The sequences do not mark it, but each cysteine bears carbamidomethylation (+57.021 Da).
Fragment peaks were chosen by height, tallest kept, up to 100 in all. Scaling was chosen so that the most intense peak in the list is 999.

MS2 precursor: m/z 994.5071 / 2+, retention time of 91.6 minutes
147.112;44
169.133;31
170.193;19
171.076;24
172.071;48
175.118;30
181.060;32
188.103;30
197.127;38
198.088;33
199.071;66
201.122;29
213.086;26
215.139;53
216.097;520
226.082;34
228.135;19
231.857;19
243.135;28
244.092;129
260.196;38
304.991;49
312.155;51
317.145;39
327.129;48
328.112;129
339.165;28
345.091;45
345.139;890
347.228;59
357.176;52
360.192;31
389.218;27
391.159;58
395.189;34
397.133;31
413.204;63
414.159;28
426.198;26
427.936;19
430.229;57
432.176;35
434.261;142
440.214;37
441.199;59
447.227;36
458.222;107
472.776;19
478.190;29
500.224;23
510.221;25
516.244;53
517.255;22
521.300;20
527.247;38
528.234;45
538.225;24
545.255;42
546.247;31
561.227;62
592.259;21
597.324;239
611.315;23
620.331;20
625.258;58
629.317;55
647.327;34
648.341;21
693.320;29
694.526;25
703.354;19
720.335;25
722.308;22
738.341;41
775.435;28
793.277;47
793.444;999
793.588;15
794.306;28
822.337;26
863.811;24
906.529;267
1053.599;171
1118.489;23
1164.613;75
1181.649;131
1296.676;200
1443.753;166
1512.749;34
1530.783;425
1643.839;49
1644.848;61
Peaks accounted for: 147.112: y1; 260.196: y2; 347.228: y3; 434.261: y4; 597.324: y5; 793.444: y7; 906.529: y8; 1053.599: y9; 1181.649: y10; 1296.676: y11; 1443.753: y12; 1530.783: y13; 216.097: b2; 345.139: b3; 458.222: b4; 545.255: b5; 775.435: y7-H2O; 1164.613: y10-NH3; 1512.749: y13-H2O; 198.088: b2-H2O; 199.071: b2-NH3; 327.129: b3-H2O; 328.112: b3-NH3; 440.214: b4-H2O; 441.199: b4-NH3; 527.247: b5-H2O; 528.234: b5-NH3; 188.103: a2; 317.145: a3; 430.229: a4; 169.133: int. PV-CO; 197.127: int. PV; 201.122: int. IS; 215.139: int. EI-CO; 226.082: int. NE-H2O; 243.135: int. EI; 244.092: int. NE; 339.165: int. NEI-H2O; 357.176: int. NEI; 360.192: int. PVY; 389.218: int. QFL; 391.159: int. FDQ; 478.190: int. SFDQ; 538.225: int. FDQF
Ranking:
- TNEISFDQFLPVYSSLK: very high, 99%
Modifications: none | Molecular formula: C92H138N20O29 | Calculated monoisotopic mass: 1986.9939 Da | Share of listed intensity explained: 79% | Measured neutral mass: 1987.000 Da | Order taken from the database: T1-N2, P11-V12

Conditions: Enzyme: trypsin. For these measurements the instrument was Q Exactive HF-X and fragmentation was done by HCD.